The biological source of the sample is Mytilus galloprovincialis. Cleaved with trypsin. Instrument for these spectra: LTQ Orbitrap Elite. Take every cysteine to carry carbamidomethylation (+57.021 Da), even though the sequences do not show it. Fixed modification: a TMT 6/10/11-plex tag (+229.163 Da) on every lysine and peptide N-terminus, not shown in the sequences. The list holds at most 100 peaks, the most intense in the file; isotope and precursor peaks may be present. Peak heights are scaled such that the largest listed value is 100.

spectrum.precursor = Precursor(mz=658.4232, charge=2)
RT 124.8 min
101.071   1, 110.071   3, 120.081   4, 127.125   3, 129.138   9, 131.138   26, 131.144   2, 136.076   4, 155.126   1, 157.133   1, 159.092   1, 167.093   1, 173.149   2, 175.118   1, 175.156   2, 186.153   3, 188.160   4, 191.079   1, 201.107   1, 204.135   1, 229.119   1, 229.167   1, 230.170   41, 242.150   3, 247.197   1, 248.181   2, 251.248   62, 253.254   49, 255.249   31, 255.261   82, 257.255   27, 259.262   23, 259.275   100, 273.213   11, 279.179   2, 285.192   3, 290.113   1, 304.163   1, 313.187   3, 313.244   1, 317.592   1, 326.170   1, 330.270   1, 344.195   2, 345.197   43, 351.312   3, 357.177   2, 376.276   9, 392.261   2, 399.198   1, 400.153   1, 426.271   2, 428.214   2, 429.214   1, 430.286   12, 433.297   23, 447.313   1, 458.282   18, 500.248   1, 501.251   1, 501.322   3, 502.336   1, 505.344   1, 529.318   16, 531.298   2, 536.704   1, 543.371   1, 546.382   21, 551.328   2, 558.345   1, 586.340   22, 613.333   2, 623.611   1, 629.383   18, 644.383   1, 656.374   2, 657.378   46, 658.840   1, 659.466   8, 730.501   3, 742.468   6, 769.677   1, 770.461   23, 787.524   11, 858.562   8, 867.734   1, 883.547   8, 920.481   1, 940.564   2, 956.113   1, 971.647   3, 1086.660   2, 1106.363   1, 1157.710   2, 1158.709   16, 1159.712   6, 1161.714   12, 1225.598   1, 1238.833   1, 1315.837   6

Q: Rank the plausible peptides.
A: DLAGAIIGK
Match probability: 0.99

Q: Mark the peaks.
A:
reporter ion 127.125
reporter ion 129.138
reporter ion 131.138
reporter ion 131.144
whole tag 230.170
internal-LAG 242.150
internal-LAGA 313.187
b1 345.197
y1 376.276
a2 430.286
y2 433.297
b2 458.282
a3 501.322
b3 529.318
y3 546.382
a4 558.345
b4 586.340
y5 730.501
a6 742.468
b6 770.461
y6 787.524
y7 858.562
b7 883.547
b8 940.564
y8 971.647
p 1315.837

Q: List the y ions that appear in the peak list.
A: y1, y2, y3, y5, y6, y7 and y8.

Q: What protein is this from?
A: Heterogeneous nuclear ribonucleoprotein K (MGAL_10B008791, A0A8B6C7U1), residues 474 to 482.

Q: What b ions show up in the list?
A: b1, b2, b3, b4, b6, b7 and b8.